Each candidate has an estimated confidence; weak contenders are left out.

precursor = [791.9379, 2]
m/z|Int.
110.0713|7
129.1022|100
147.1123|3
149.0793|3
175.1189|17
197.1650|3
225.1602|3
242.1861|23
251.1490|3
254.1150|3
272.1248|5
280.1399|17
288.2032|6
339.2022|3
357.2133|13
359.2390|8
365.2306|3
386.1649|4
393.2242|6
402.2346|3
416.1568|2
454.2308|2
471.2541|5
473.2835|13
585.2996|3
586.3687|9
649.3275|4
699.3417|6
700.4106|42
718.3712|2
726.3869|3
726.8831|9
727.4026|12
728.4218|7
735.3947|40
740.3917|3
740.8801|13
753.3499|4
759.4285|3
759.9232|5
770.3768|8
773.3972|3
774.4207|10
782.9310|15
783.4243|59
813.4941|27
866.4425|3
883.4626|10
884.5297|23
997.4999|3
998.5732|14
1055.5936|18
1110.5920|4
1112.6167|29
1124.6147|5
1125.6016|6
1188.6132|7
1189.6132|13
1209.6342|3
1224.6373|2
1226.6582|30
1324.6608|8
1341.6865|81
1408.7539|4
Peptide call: LKDNGGNAINLNALR
Chance of being right: 0.99
Modified residues: none
Monoisotopic mass: 1581.8587 Da
Precursor mass error: +1.6 ppm
Intensity explained: 68%
Precursor neutral mass: 1581.861 Da
Order not shown by the fragments: none
Assigned peaks: y1+ at 175.1189, b2-NH3+ at 225.1602, b2+ at 242.1861, y2+ at 288.2032, b3-H2O+ at 339.2022, b3+ at 357.2133, y3+ at 359.2390, b4-NH3+ at 454.2308, b4+ at 471.2541, y4+ at 473.2835, b6+ at 585.2996, y5+ at 586.3687, b7+ at 699.3417, y6+ at 700.4106, y14-H2O++ at 726.3869, y14-NH3++ at 726.8831, y14++ at 735.3947, b8-NH3+ at 753.3499, b8+ at 770.3768, p-H2O++ at 782.9310, p-NH3++ at 783.4243, y7+ at 813.4941, b9-NH3+ at 866.4425, b9+ at 883.4626, y8+ at 884.5297, b10+ at 997.4999, y9+ at 998.5732, y10+ at 1055.5936, b11+ at 1110.5920, y11+ at 1112.6167, y12-NH3+ at 1209.6342, b12+ at 1224.6373, y12+ at 1226.6582, y13-NH3+ at 1324.6608, y13+ at 1341.6865, b14+ at 1408.7539

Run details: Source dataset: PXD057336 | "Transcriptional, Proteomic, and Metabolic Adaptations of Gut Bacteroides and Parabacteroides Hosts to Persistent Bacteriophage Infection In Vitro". enzyme=trypsin. Fragmentation was carried out by HCD, with Orbitrap Exploris 480 as the instrument.